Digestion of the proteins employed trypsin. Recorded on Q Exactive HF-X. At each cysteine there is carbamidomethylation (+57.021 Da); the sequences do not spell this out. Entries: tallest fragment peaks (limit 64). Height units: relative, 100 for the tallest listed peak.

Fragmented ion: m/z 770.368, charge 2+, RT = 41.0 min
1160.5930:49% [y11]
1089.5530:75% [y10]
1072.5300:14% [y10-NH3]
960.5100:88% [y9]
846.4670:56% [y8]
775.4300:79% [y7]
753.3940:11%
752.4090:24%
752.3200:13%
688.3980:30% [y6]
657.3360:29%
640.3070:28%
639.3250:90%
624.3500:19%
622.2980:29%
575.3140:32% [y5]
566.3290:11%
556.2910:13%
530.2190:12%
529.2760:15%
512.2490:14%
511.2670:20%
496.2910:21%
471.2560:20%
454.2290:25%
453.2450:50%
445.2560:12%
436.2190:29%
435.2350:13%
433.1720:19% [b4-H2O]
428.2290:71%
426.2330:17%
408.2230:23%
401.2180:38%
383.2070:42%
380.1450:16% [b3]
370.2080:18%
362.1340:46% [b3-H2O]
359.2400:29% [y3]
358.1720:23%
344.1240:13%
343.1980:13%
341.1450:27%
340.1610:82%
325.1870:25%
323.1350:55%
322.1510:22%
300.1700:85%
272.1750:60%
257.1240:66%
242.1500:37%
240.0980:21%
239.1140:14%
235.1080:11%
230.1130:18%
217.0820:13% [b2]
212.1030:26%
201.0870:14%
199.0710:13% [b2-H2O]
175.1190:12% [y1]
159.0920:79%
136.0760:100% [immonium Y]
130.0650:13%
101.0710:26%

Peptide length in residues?
The peptide has 14 residues.

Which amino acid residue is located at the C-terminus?
R, arginine.

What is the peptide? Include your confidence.
ESYAENASLTDALR (0.99)